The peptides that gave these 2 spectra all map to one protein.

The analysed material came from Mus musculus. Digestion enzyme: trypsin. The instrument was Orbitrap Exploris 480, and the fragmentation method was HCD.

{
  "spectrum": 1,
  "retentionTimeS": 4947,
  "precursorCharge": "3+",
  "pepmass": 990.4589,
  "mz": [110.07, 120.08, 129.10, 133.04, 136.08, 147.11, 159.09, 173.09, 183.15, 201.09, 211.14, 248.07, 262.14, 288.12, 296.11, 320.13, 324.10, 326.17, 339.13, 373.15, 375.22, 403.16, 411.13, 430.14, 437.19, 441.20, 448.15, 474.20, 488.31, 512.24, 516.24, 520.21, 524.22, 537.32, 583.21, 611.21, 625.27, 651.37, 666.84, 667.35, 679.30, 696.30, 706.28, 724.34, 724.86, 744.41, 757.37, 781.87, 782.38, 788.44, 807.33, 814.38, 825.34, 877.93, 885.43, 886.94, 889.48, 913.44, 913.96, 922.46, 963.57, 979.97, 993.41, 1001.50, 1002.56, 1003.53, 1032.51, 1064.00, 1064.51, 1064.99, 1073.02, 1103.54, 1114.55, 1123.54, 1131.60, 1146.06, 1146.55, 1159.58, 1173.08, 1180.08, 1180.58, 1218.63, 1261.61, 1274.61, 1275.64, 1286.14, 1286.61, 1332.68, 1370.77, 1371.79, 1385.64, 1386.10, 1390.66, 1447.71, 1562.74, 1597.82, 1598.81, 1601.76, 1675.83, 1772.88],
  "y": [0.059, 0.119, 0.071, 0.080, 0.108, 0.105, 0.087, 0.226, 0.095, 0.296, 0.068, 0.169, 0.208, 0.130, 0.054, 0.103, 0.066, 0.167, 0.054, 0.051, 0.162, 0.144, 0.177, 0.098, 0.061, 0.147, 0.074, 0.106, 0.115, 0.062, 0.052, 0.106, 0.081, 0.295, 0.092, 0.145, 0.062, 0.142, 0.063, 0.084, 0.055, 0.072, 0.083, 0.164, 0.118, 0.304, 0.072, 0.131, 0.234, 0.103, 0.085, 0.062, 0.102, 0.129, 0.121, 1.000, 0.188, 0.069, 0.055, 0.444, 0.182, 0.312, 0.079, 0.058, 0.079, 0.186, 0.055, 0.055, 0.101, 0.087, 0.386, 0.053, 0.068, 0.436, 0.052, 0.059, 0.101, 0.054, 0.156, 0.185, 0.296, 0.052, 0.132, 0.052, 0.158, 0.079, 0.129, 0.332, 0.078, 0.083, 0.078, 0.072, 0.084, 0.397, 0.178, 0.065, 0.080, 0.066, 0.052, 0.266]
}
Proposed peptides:
#1 AESC[+57.0215]YLTWDAPLDN[+0.9840]GGSEITHYIIDK 99%
Assignments:
- 147.11: y1
- 262.14: y2
- 375.22: y3
- 488.31: y4
- 651.37: y5
- 788.44: y6
- 889.48: y7
- 1002.56: y8
- 1131.60: y9
- 1218.63: y10
- 1275.64: y11
- 1332.68: y12
- 666.84: y12²⁺
- 1447.71: y13
- 724.34: y13²⁺
- 1562.74: y14
- 781.87: y14²⁺
- 1675.83: y15
- 1772.88: y16
- 886.94: y16²⁺
- 922.46: y17²⁺
- 979.97: y18²⁺
- 1073.02: y19²⁺
- 1123.54: y20²⁺
- 1180.08: y21²⁺
- 1261.61: y22²⁺
- 201.09: b2
- 288.12: b3
- 448.15: b4
- 611.21: b5
- 825.34: b7
- 129.10: y1-H2O
- 877.93: y16-H2O²⁺
- 913.44: y17-H2O²⁺
- 913.96: y17-NH3²⁺
- 1064.00: y19-H2O²⁺
- 1064.51: y19-NH3²⁺
- 1114.55: y20-H2O²⁺
- 430.14: b4-H2O
- 706.28: b6-H2O
- 807.33: b7-H2O
- 993.41: b8-H2O
- 173.09: a2
- 183.15: int(PL-CO)
- 211.14: int(PL)
- 248.07: int(SC[+57.0215])
- 296.11: int(C[+57.0215]Y-CO)
- 324.10: int(C[+57.0215]Y)
- 326.17: int(PLD)
- 373.15: int(WDA)
- 403.16: int(TWD)
- 411.13: int(SC[+57.0215]Y)
- 437.19: int(C[+57.0215]YL)
- 441.20: int(PLDN[+0.9840])
- 474.20: int(TWDA)
- 524.22: int(SC[+57.0215]YL)
- 110.07: H immonium
- 133.04: C(cam) immonium
- 136.08: Y immonium
- 159.09: W immonium
- 667.35: y12²⁺ M+1
- 1180.58: y21²⁺ M+1

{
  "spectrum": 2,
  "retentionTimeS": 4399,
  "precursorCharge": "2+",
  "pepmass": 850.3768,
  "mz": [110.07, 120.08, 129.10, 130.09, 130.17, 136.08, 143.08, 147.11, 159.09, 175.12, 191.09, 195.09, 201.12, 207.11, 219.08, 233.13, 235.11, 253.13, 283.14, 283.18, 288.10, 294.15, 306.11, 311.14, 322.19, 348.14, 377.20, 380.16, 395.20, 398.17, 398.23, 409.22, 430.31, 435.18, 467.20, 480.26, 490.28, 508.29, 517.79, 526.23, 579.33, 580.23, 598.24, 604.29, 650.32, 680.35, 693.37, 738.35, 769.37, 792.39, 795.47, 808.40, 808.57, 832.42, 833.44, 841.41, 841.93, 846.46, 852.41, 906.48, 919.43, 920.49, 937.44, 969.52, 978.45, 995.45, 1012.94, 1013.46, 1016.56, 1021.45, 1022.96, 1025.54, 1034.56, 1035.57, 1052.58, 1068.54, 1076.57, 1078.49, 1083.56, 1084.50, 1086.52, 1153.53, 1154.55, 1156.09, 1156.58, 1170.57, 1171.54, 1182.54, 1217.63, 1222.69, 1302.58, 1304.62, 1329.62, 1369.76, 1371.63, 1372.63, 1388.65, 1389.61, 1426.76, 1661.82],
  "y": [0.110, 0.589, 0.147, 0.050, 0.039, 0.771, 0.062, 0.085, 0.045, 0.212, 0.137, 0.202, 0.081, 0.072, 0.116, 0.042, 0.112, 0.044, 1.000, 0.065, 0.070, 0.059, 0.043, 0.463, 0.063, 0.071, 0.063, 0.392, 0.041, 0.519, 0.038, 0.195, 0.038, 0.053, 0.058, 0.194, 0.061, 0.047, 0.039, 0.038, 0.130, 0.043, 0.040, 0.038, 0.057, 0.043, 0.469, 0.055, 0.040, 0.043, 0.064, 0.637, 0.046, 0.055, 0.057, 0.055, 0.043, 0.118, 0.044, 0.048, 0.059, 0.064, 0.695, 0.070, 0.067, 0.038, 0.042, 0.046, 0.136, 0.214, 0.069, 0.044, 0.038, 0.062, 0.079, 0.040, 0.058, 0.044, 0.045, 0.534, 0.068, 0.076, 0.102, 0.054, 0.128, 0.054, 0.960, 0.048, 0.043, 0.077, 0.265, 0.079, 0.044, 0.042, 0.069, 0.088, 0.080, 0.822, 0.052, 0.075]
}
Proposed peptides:
#1 YFSMSFEN[+0.9840]NVASFR 98%
Assignments:
- 175.12: y1
- 322.19: y2
- 409.22: y3
- 480.26: y4
- 579.33: y5
- 693.37: y6
- 808.40: y7
- 937.44: y8
- 1084.50: y9
- 1171.54: y10
- 1302.58: y11
- 1389.61: y12
- 311.14: b2
- 398.17: b3
- 919.43: y8-H2O
- 1153.53: y10-H2O
- 380.16: b3-H2O
- 598.24: b5-H2O
- 283.14: a2
- 191.09: int(SM-CO)
- 207.11: int(FS-CO)
- 219.08: int(SM)
- 235.11: int(FS)
- 288.10: int(SMS-H2O)
- 306.11: int(SMS)
- 120.08: F immonium
- 136.08: Y immonium

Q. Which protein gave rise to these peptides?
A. Titin (Ttn, A2ASS6).